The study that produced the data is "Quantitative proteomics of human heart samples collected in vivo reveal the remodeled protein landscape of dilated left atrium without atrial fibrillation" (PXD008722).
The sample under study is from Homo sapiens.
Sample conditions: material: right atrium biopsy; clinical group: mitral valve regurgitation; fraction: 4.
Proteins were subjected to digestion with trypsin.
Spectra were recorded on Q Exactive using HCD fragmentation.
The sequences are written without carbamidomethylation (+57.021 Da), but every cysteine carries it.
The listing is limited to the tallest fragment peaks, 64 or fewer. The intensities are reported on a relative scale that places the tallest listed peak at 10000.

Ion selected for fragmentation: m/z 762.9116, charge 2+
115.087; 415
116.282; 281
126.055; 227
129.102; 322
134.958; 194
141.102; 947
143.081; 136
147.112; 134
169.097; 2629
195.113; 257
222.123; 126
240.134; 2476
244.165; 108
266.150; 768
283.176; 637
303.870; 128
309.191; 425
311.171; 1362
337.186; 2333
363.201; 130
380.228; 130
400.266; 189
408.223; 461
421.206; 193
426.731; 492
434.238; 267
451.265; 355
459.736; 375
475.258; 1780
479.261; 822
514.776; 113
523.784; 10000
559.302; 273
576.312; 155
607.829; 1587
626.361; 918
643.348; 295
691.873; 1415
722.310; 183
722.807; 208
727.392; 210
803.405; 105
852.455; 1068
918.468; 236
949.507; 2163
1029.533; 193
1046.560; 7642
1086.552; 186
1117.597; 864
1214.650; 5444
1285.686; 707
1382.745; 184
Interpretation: AAPAPAPPPEPERPK (99%)
Calculated monoisotopic mass: 1523.8096 Da; Mass error: -0.6 ppm; Share of listed intensity explained: 95%; Bond coverage: 12 of 14; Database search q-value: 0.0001; Protein's organism: Homo sapiens; Precursor neutral mass: 1523.809 Da; Order not fixed by the main ion series: P9-E10, P11-E12
Peak assignments: 115.087 a(2); 129.102 y(1)-H2O; 141.102 internal AP-CO; 143.081 b(2); 147.112 y(1); 169.097 internal AP; 195.113 internal PP; 222.123 b(3)-H2O; 240.134 b(3); 244.165 y(2); 266.150 internal PAP; 283.176 a(4); 311.171 b(4); 337.186 internal APAP; 363.201 internal PAPP; 380.228 a(5); 400.266 y(3); 408.223 b(5); 421.206 internal PPPE; 426.731 y(7) 2+; 434.238 internal PAPAP; 451.265 a(6); 475.258 y(8) 2+; 479.261 b(6); 514.776 y(9)-H2O 2+; 523.784 y(9) 2+; 559.302 y(10) 2+; 576.312 b(7); 607.829 y(11) 2+; 626.361 y(5); 643.348 y(12) 2+; 691.873 y(13) 2+; 727.392 y(14) 2+; 852.455 y(7); 949.507 y(8); 1029.533 y(9)-NH3; 1046.560 y(9); 1117.597 y(10); 1214.650 y(11); 1285.686 y(12); 1382.745 y(13)